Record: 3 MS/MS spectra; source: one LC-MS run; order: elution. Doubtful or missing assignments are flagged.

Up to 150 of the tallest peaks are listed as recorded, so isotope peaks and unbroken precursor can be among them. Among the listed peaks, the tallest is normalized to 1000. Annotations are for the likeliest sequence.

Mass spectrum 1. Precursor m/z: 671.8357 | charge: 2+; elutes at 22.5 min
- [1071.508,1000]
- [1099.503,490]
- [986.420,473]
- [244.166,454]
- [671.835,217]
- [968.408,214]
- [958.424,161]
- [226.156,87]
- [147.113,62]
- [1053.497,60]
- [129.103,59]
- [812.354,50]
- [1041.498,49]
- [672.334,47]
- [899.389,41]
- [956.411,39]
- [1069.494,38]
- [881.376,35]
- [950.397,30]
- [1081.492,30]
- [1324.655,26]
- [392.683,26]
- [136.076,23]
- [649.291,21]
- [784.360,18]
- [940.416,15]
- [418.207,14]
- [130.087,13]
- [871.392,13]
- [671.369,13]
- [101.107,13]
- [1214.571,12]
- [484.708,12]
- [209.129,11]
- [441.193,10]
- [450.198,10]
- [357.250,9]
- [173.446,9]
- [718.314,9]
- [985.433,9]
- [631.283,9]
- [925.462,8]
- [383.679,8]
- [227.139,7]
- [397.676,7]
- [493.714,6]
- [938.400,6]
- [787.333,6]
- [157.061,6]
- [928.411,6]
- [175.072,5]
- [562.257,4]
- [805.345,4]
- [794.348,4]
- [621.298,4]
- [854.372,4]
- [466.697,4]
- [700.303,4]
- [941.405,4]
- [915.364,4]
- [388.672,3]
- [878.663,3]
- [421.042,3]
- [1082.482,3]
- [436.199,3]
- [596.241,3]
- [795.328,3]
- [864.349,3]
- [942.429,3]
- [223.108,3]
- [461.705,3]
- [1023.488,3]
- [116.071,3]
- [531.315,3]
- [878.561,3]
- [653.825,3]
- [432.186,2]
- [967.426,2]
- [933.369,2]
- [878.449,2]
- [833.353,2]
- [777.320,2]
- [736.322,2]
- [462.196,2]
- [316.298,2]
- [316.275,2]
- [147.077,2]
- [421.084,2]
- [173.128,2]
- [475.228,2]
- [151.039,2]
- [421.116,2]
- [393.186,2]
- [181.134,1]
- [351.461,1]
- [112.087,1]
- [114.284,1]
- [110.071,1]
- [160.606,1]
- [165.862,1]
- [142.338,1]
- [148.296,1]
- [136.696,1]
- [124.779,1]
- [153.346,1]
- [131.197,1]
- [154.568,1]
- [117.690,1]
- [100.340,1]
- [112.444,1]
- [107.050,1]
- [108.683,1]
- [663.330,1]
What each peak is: 101.11 (Imm-K), 112.09 (Imm-R-NH3), 129.10 (y1-H2O), 130.09 (y1-NH3), 136.08 (Imm-Y), 147.08 (a2), 147.11 (y1), 157.06 (b2-H2O), 175.07 (b2), 226.16 (y2-H2O), 227.14 (y2-NH3), 244.17 (y2), 357.25 (y3), 397.68 (b8-H2O^2), 418.21 (b4), 441.19 (b9-H2O^2), 450.20 (b9^2), 475.23 (b5), 484.71 (b10-H2O^2), 493.71 (b10^2), 531.32 (y5), 562.26 (b6), 621.30 (a7), 631.28 (b7-H2O), 649.29 (b7), 671.84 (parent^2), 672.33 (parent^2 13C), 784.36 (a8), 794.35 (b8-H2O), 795.33 (b8-NH3), 812.35 (b8), 871.39 (a9), 881.38 (b9-H2O), 899.39 (b9), 925.46 (y9), 958.42 (a10), 968.41 (b10-H2O), 986.42 (b10), 1071.51 (a11), 1081.49 (b11-H2O), 1082.48 (b11-NH3), 1099.50 (b11)
Peptide call: SSSRGSSYSSIPK
How sure: high, 99%
Calculated mass: 1341.6525 Da
Bonds covered: 10 of 12
Source protein: Filamin-C (FLNC, Q14315)

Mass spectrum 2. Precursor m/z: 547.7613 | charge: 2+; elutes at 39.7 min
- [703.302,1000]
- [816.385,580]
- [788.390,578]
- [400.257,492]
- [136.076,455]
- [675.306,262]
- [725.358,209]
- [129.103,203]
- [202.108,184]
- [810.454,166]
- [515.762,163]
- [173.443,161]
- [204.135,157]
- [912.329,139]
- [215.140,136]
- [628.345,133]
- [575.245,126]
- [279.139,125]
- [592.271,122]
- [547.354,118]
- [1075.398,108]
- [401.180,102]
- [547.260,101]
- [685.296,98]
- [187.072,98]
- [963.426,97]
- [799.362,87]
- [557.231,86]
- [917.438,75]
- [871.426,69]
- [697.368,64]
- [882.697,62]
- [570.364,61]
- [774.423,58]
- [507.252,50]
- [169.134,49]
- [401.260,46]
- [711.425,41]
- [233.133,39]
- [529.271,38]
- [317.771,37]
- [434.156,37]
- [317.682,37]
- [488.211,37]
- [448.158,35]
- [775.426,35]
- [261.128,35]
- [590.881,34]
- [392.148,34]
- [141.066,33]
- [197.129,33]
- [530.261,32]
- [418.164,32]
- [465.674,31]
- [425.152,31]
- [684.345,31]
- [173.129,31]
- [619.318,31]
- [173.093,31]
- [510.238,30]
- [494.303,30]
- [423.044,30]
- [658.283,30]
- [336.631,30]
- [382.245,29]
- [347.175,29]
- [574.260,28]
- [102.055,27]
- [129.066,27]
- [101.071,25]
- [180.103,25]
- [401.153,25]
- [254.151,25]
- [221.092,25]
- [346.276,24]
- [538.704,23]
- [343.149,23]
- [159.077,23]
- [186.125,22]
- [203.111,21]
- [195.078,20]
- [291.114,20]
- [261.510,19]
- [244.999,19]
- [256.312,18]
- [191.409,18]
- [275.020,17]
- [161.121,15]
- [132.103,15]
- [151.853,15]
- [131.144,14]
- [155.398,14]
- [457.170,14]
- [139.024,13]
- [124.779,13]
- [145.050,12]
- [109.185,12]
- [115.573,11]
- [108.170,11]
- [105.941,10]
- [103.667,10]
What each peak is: 101.07 (Imm-Q), 102.06 (Imm-E), 132.10 (y1), 215.14 (y2-CH4SO), 261.13 (y2-H2O), 279.14 (y2), 343.15 (b6-H2O^2), 401.18 (b3), 488.21 (b4), 515.76 (parent-CH4SO^2), 557.23 (b5-H2O), 575.25 (b5), 675.31 (a6), 685.30 (b6-H2O), 703.30 (b6), 788.39 (a7), 799.36 (b7-NH3), 816.39 (b7), 963.43 (b8)
Peptide call: REDSSQLM(ox)L
How sure: fairly high, 95%
Calculated mass: 1093.5074 Da
Bonds covered: 6 of 8
Source protein: Unconventional myosin-Vc (MYO5C, Q9NQX4)

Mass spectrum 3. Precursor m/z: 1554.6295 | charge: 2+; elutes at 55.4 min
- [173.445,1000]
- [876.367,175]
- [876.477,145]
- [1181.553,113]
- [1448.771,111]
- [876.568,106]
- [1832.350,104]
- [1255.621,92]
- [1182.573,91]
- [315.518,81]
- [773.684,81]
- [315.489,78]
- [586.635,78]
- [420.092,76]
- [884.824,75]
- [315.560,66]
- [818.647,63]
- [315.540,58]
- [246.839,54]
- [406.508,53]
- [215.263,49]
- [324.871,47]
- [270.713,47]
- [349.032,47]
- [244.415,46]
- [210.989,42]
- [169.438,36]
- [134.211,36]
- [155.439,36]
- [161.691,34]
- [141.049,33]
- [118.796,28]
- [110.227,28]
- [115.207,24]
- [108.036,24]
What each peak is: none
Peptide call: no peptide assigned

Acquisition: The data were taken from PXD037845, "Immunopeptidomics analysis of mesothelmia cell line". Organism: Homo sapiens. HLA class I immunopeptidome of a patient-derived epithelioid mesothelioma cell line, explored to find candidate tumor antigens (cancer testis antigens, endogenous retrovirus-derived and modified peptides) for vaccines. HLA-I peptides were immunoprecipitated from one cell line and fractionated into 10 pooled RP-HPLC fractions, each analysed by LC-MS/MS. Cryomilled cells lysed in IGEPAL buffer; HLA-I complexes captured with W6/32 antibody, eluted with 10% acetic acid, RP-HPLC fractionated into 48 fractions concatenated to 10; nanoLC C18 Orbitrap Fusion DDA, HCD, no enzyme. No protease digestion was performed before the peptides were measured. Instrument used: Orbitrap Fusion.